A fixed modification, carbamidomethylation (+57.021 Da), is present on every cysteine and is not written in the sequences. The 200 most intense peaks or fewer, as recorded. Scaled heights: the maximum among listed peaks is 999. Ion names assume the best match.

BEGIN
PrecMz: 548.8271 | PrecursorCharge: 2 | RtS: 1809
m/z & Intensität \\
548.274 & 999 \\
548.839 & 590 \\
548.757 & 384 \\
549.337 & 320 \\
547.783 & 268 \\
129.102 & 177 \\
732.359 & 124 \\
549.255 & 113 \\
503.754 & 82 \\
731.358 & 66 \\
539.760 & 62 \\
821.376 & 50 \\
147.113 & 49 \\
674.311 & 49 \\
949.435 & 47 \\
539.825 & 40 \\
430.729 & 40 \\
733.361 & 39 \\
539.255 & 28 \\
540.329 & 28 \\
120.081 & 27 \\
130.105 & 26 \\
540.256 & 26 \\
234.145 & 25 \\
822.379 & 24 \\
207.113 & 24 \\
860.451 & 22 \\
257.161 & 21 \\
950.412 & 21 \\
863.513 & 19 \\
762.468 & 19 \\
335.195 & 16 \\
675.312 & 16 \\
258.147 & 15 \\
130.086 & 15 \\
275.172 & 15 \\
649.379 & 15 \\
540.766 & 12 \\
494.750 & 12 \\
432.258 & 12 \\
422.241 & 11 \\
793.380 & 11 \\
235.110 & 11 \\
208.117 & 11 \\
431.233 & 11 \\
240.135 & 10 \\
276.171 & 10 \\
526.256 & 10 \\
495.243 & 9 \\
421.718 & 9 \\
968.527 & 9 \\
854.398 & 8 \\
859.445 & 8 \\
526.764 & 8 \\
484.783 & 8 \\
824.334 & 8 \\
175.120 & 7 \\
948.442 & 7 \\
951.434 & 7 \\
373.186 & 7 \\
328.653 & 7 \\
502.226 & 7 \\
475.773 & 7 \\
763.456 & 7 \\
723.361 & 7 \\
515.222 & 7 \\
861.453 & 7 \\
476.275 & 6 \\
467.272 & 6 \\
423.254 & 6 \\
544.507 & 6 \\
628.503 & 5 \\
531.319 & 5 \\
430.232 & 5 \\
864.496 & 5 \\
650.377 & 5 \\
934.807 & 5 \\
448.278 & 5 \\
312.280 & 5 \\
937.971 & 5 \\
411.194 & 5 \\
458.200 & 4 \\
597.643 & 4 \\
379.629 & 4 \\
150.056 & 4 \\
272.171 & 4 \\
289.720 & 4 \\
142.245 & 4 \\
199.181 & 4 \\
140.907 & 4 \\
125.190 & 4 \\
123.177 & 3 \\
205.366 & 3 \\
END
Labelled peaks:
147.113  y(1) +K
234.145  y(2) +S
335.195  y(3) +T
448.278  y(4) +L
649.379  b(5)
762.468  b(6) +L
863.513  b(7) +T
432.258  b(7)(2+)
475.773  b(8)(2+) +S
129.102  y(1)-H2O
130.086  y(1)-NH3
423.254  b(7)-H2O(2+)
199.181  a(2)
539.825  precursor-H2O(2+)
130.105  y(1)-H2O isotope
476.275  b(8)(2+) isotope
540.329  precursor-H2O(2+) isotope
650.377  b(5) isotope
Candidate: IIREHLTSK, highly likely
Formula: C48H85N15O14
Mass error: -0.4 ppm
Bonds covered: 4 of 8
Organism: Schizosaccharomyces pombe
Measured neutral mass: 1095.640 Da
Order not shown by the fragments: I1-H5

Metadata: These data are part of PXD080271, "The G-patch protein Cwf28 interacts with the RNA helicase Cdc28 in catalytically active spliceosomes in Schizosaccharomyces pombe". The sample is from Schizosaccharomyces pombe. Recorded for this sample: strain: h- cwf28-TAP::KanMX4; genotype: Cwf28 C-terminally TAP-tagged; material: tandem affinity purification eluate from cells; treatment: bait: Cwf28-TAP; medium: YE + 5S, 32 °C; extract: tandem affinity purification, tryptic digest. Protein cleavage by trypsin. These are HCD spectra acquired on LTQ Orbitrap Elite.